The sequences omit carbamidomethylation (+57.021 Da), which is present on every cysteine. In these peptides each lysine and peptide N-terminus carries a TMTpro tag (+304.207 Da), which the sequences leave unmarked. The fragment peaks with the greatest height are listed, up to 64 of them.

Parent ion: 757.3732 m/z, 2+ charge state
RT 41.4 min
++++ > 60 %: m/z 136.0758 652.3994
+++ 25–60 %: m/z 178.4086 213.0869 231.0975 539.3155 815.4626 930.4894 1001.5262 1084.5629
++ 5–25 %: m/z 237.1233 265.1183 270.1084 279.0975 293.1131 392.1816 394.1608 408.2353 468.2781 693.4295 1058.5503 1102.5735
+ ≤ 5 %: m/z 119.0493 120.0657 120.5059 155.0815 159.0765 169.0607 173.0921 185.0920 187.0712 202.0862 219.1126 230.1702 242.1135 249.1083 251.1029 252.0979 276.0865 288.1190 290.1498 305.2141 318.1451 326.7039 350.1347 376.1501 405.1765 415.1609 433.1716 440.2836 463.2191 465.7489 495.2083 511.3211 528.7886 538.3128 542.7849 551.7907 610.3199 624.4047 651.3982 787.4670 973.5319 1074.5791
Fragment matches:
| m/z | ion |
|---|---|
| 120.07 | y1 +T |
| 249.11 | y2 +E |
| 468.28 | b1 +Y |
| 539.32 | b2 +A |
| 652.40 | b3 +L |
| 815.46 | b4 +Y |
| 930.49 | b5 +D |
| 1001.53 | b6 +A |
| 1102.57 | b7 +T |
| 231.10 | y2-H2O |
| 394.16 | y3-H2O |
| 495.21 | y4-H2O |
| 1084.56 | b7-H2O |
| 440.28 | a1 |
| 511.32 | a2 |
| 624.40 | a3 |
| 787.47 | a4 |
| 973.53 | a6 |
| 1074.58 | a7 |
| 155.08 | internal AT-H2O |
| 159.08 | internal DA-CO |
| 173.09 | internal AT |
| 187.07 | internal DA |
| 237.12 | internal TY-CO |
| 251.10 | internal YD-CO |
| 265.12 | internal TY |
| 270.11 | internal DAT-H2O |
| 279.10 | internal YD |
| 288.12 | internal DAT |
| 293.11 | internal YE |
| 350.13 | internal YDA |
| 392.18 | internal LYD |
| 463.22 | internal ALYD |
| 136.08 | imm Y |
| 305.21 | tag ion |
First choice: YALYDATYET
Posterior probability: 99%
Chemical formula: C64[13C]7H101N11[15N]2O23 | Calculated monoisotopic mass: 1512.7309 Da | Precursor error: +0.6 ppm | Cleavages seen: 9 of 9 | Observed mass: 1512.732 Da | Cleavage: one end was not made by the enzyme

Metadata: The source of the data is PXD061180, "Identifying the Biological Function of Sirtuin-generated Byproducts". Species sampled: Homo sapiens. The study asks whether O-acetyl-ADP-ribose, a byproduct of sirtuin deacetylation, and related metabolites bind proteins. HCT116 cell lysates were treated with water or each metabolite, heated over a temperature gradient, and the soluble proteome was quantified in one TMTpro multiplex using a proteome integral solubility (PISA) assay. The runs are basic reversed-phase fractions of that single multiplex. Experimental condition: strain: HCT116; material: cell lysate; extract: soluble fraction after 48-58 °C heat gradient; multiplexed treatments: water control, O-acetyl-ADP-ribose, ADP-ribose, nicotinamide, NAD, AMP (1 mM each). The protease used was trypsin. Instrument used: Orbitrap Fusion Lumos. Fragmentation used: HCD.